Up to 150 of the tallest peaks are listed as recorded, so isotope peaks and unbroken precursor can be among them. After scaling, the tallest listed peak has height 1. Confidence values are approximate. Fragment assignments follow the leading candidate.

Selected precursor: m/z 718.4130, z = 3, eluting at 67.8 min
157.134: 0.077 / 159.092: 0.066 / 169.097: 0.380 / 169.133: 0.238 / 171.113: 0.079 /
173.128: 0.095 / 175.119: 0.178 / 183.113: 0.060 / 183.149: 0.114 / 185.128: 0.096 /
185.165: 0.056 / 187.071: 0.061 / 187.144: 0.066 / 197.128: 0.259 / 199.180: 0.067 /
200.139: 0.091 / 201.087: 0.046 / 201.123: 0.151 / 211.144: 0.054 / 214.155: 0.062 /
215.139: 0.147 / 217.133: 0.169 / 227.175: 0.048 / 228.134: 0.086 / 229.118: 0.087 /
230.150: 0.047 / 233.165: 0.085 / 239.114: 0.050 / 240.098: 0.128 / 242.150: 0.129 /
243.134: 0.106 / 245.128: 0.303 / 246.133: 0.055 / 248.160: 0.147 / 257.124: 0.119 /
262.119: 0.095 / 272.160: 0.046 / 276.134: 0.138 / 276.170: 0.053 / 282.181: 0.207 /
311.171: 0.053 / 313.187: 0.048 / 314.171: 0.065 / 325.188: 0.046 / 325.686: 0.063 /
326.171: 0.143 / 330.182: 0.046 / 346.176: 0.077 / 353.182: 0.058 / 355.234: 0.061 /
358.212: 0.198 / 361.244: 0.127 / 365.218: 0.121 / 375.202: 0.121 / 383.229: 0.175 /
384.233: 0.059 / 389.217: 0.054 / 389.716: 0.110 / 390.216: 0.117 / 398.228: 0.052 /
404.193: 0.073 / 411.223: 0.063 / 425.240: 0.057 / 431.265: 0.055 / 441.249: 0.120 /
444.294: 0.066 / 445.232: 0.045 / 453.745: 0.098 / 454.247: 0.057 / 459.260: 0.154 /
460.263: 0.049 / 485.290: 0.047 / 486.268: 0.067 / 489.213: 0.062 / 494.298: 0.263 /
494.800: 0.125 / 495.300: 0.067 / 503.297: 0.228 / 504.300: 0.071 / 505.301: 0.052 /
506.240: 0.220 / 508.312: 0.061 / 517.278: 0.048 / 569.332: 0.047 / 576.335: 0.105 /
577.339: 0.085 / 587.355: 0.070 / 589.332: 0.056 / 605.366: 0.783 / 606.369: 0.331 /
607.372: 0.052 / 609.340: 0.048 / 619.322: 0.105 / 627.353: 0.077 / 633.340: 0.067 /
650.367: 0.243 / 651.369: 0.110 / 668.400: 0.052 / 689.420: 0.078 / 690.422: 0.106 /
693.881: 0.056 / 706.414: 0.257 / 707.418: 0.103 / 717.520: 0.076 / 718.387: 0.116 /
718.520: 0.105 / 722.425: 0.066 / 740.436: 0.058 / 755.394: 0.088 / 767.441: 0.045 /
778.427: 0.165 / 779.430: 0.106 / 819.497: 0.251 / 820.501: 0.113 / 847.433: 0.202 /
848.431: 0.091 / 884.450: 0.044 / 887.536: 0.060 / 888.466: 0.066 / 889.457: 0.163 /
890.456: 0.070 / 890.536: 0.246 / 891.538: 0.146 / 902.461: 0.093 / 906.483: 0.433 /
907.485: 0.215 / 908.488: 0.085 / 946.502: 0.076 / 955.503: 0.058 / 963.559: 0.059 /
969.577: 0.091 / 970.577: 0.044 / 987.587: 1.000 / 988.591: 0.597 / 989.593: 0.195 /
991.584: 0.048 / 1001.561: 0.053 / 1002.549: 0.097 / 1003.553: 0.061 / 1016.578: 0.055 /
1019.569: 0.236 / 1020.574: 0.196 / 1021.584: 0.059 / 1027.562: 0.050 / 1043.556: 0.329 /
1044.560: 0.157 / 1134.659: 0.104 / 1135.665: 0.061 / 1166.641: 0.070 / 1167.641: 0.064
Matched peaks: 248.160 y2+ +TK; 361.244 y3+ +L; 508.312 y4+ +F; 605.366 y5+ +P; 706.414 y6+ +T; 819.497 y7+ +L; 890.536 y8+ +A; 987.587 y9+ +P; 494.298 y9++; 1134.659 y10+ +F; 276.170 b2+ +KF; 390.216 b3+ +N; 503.297 b4+ +L; 650.367 b5+ +F; 325.686 b5++; 778.427 b6+ +Q; 389.716 b6++; 906.483 b7+ +Q; 453.745 b7++; 1019.569 b8+ +L; 1166.641 b9+ +F; 230.150 y2-H2O+; 587.355 y5-H2O+; 969.577 y9-H2O+; 485.290 b4-H2O+; 486.268 b4-NH3+; 633.340 b5-NH3+; 888.466 b7-H2O+; 889.457 b7-NH3+; 445.232 b7-NH3++; 1001.561 b8-H2O+; 1002.549 b8-NH3+; 157.134 int AL-CO; 169.097 int PA; 185.128 int AL; 187.144 int LT-CO; 197.128 int LT-H2O; 200.139 int NL-CO; 214.155 int QL-CO; 215.139 int LT; 217.133 int FP-CO; 228.134 int NL; 242.150 int QL; 245.128 int FP; 257.124 int QQ; 262.119 int FN; 276.134 int FQ; 282.181 int PAL; 346.176 int TPF; 358.212 int LFP; 375.202 int FNL; 383.229 int PALT; 389.217 int LFQ; 404.193 int FQQ; 459.260 int LTPF; 517.278 int LFQQ; 627.353 int PALTPF; 246.133 int FP isotope; 384.233 int PALT isotope; 454.247 b7++ isotope; 460.263 int LTPF isotope; 494.800 y9++ isotope; 495.300 y9++ 2nd isotope; 504.300 b4+ isotope; 606.369 y5+ isotope; 607.372 y5+ 2nd isotope; 651.369 b5+ isotope; 707.418 y6+ isotope; 779.430 b6+ isotope; 820.501 y7+ isotope; 890.456 b7-NH3+ isotope; 891.538 y8+ isotope; 907.485 b7+ isotope; 908.488 b7+ 2nd isotope; 970.577 y9-H2O+ isotope; 988.591 y9+ isotope; 989.593 y9+ 2nd isotope; 1003.553 b8-NH3+ isotope; 1020.574 b8+ isotope; 1021.584 b8+ 2nd isotope; 1135.665 y10+ isotope; 1167.641 b9+ isotope
Putative IDs: {"KFNLFQQLFPALTPFLTK": 0.99}
Mods: none | Chemical formula: C107H161N23O24 | Precursor error: +4.0 ppm | Share of listed intensity explained: 68% | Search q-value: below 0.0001
Probably mixed in: ELAIQIYNDAESLIASTGLK [z=3] - 243.134 b2+; 314.171 b3+; 505.301 y5+; 576.335 y6+; 668.400 b6+; 689.420 y7+

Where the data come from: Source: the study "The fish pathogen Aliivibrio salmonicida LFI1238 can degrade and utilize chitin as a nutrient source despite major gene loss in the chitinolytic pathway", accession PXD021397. organism=Aliivibrio salmonicida LFI1238. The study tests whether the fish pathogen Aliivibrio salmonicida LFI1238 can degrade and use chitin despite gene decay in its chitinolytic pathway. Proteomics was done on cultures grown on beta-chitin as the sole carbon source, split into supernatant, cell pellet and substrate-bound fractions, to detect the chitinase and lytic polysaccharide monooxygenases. Experimental condition: strain: LFI1238; medium: minimal medium with 1% beta-chitin as sole carbon source; time: mid-exponential phase. Proteins were subjected to digestion with trypsin. Instrument: Q Exactive, HCD.